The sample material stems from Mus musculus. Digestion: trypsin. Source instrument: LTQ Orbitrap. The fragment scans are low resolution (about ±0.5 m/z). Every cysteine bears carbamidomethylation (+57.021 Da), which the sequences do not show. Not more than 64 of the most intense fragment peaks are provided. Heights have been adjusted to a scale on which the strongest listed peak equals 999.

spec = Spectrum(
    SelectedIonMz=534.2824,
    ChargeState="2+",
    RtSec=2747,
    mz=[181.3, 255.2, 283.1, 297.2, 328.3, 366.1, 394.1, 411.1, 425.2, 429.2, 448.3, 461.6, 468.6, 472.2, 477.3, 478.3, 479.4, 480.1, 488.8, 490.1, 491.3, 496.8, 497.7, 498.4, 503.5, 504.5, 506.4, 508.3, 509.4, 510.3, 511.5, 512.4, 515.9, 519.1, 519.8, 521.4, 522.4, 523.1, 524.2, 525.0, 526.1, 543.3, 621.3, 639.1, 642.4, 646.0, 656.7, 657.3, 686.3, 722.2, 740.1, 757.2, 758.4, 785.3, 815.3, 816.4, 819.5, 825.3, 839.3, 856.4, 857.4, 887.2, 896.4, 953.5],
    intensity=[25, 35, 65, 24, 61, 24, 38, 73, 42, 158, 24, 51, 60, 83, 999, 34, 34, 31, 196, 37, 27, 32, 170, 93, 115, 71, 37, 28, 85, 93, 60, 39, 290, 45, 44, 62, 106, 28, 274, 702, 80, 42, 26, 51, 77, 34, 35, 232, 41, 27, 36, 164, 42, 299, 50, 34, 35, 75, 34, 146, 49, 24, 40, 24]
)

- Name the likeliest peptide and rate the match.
  GGPAQDLTFR[Label:13C(6)] (confidence 0.99)

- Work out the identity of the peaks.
  283.1 (b4), 328.3 (y2), 394.1 (b5-NH3), 411.1 (b5), 429.2 (y3), 477.3 (y8++), 524.2 (y4-H2O), 525.0 (precursor-H2O++), 621.3 (b7-H2O), 657.3 (y5), 722.2 (b8-H2O), 785.3 (y6), 856.4 (y7), 857.4 (y7 M+1), 953.5 (y8)

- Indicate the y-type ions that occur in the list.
  y2, y3, y5, y6, y7 and y8.